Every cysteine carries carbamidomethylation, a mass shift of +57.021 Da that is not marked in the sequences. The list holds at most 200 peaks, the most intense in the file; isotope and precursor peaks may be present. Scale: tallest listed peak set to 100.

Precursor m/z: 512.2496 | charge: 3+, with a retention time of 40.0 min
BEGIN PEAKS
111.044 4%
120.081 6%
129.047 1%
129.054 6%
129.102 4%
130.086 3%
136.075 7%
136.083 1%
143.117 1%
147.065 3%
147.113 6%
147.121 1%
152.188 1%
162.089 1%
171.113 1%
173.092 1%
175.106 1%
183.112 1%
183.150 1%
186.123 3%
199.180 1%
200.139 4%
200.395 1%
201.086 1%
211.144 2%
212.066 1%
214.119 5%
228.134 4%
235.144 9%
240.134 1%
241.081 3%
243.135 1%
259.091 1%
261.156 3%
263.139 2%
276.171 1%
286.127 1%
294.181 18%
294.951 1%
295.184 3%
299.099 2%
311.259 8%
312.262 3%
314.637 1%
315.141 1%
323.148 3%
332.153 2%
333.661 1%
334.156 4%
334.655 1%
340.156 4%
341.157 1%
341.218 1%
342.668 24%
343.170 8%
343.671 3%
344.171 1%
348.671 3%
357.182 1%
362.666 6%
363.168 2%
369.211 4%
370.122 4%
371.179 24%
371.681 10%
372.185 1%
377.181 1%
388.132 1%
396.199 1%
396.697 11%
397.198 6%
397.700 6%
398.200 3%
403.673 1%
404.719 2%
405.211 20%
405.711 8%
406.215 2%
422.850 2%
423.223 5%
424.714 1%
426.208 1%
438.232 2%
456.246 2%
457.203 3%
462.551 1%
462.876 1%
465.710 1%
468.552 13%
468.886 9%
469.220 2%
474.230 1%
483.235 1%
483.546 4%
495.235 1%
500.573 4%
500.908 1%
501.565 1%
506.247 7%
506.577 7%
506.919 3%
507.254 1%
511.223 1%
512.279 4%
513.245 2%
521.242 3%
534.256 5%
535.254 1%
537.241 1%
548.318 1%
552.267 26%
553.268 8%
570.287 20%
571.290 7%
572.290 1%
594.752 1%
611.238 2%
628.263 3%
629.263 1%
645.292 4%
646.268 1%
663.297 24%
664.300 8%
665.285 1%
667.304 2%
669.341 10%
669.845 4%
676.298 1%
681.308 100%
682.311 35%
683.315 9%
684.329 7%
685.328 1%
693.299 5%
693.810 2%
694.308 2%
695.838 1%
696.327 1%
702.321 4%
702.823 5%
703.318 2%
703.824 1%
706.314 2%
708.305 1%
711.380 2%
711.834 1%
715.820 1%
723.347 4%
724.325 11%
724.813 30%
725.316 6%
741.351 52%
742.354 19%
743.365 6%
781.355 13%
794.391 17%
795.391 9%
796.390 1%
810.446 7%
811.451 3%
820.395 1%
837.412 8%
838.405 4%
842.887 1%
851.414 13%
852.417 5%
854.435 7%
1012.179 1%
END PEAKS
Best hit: IPGTSNNGLEEEFK, probability 0.98
Molecular formula: C66H103N17O25
Theoretical neutral mass: 1533.7311 Da
Protein: Receptor-type tyrosine-protein phosphatase alpha (PTPRA, P18433)
Protein positions: 525-538
Taxon: Homo sapiens
Neutral mass: 1533.727 Da
Stretches of unproven order: I1-P2, G3-T4
Fragment matches: 120.081 is imm F, 129.102 is y1-H2O+, 130.086 is y1-NH3+, 143.117 is internal GL-CO, 147.113 is y1+, 171.113 is internal GL, 183.150 is a2+, 211.144 is b2+, 241.081 is internal EE-H2O, 243.135 is internal LE, 259.091 is internal EE, 276.171 is y2-H2O+, 294.181 is y2+, 295.184 is y2+ isotope, 332.153 is y5-H2O++, 341.218 is a4+, 369.211 is b4+, 370.122 is internal EEE-H2O, 388.132 is internal EEE, 405.211 is y3-H2O+, 406.215 is y3-H2O+ isotope, 423.223 is y3+, 426.208 is y7++, 438.232 is b5-H2O+, 456.246 is b5+, 457.203 is internal PGTSN, 474.230 is y8-H2O++, 483.235 is y8++, 506.247 is prec-H2O+++, 506.577 is prec-H2O+++ isotope, 534.256 is y4-H2O+, 535.254 is y4-H2O+ isotope, 552.267 is y4+, 553.268 is y4+ isotope, 570.287 is b6+, 571.290 is b6+ isotope, 572.290 is b6+ 2nd isotope, 663.297 is y5-H2O+, 664.300 is y5-H2O+ isotope, 667.304 is b7-NH3+, 681.308 is y5+, 682.311 is y5+ isotope, 683.315 is y5+ 2nd isotope, 684.329 is b7+, 685.328 is b7+ isotope, 702.321 is y13-H2O++, 702.823 is y13-NH3++, 703.318 is y13-NH3++ isotope, 703.824 is y13-NH3++ 2nd isotope, 723.347 is b8-H2O+, 724.325 is b8-NH3+, 741.351 is b8+, 742.354 is b8+ isotope, 794.391 is y6+, 795.391 is y6+ isotope, 796.390 is y6+ 2nd isotope, 837.412 is b9-NH3+, 851.414 is y7+, 852.417 is y7+ isotope, 854.435 is b9+

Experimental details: The sample was sourced from Homo sapiens. Enzymatic digestion was performed using trypsin. Fragmentation type: HCD.